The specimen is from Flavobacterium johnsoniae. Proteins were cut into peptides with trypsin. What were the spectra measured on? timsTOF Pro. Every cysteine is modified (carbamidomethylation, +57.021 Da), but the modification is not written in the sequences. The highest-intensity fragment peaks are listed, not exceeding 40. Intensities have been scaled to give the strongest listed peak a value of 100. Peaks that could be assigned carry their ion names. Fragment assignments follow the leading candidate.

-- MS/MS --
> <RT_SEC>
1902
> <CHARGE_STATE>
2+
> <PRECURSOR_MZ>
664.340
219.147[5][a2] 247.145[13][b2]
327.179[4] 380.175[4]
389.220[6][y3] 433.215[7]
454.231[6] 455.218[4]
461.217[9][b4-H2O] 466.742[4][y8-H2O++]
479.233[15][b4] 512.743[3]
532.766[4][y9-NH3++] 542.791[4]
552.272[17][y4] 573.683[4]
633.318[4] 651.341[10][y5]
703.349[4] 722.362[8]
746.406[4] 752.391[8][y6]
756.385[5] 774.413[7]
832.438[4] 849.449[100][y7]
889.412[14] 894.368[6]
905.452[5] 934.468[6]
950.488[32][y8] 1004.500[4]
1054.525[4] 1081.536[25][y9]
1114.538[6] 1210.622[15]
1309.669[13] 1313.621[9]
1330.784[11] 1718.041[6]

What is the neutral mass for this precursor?
1326.665 Da, obtained as 2 × (m/z − 1.00728).

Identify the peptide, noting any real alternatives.
VFMTPTVYQNK
Match confidence: almost certain, 99%
Next best: none in contention

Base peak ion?
m/z 849.449 is labelled y7, which refers to the last 7 residues (PTVYQNK), charge 1+.